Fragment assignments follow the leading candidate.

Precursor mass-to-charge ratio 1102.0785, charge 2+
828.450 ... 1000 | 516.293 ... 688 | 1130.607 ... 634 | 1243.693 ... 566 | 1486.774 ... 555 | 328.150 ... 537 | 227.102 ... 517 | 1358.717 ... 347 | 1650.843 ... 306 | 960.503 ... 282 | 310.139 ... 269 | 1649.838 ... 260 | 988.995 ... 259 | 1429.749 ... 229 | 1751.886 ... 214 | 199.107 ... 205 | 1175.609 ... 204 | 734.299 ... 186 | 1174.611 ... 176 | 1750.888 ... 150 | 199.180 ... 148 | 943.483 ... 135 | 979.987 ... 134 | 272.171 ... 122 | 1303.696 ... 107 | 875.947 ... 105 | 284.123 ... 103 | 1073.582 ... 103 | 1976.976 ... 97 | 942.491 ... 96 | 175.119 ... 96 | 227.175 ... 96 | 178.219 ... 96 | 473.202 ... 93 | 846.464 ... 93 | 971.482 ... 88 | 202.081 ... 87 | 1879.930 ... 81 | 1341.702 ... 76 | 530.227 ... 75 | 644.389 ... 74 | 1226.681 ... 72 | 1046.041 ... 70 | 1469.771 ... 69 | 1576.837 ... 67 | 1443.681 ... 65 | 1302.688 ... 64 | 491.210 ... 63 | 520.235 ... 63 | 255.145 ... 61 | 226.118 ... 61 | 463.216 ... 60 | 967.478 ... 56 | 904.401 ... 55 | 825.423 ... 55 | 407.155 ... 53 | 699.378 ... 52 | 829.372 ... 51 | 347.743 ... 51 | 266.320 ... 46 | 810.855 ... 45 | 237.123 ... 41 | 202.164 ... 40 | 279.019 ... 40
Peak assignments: 175.12 [y1+] | 199.11 [int. PE-CO] | 199.18 [a2+] | 227.10 [int. PE] | 227.18 [b2+] | 255.15 [y2-NH3+] | 272.17 [y2+] | 310.14 [int. PET-H2O] | 328.15 [int. PET] | 407.16 [int. YGAD] | 491.21 [int. PETY] | 516.29 [y4+] | 644.39 [y5+] | 825.42 [y14++] | 846.46 [y6+] | 875.95 [y15++] | 943.48 [y7-NH3+] | 960.50 [y7+] | 979.99 [y17-H2O++] | 989.00 [y17++] | 1073.58 [y8+] | 1130.61 [y9+] | 1243.69 [y10+] | 1341.70 [y11-NH3+] | 1358.72 [y11+] | 1429.75 [y12+] | 1486.77 [y13+] | 1649.84 [y14+] | 1650.84 [y14+ iso1] | 1750.89 [y15+] | 1751.89 [y15+ iso1] | 1879.93 [y16+] | 1976.98 [y17+]
Top candidate: ILPETYGADLGINW[+15.9949]KPFPR
Probability correct: 90%
Mods: oxidation on W14 | Chemical formula: C104H155N25O28 | Calculated monoisotopic mass: 2202.1473 Da | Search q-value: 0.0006 | Protein: TonB-dependent receptor (Fjoh_3901, A5FD15) | Species: Flavobacterium johnsoniae | Precursor neutral mass: 2202.142 Da | Order not fixed by the main ion series: P16-F17

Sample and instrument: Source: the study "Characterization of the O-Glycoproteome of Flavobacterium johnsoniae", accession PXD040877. Organism: Flavobacterium johnsoniae UW101. The sample: strain: UW101; extract: SDS-PAGE gel bands, trypsin digest. Protease for the digest: trypsin. For these measurements the instrument was Orbitrap Fusion Lumos.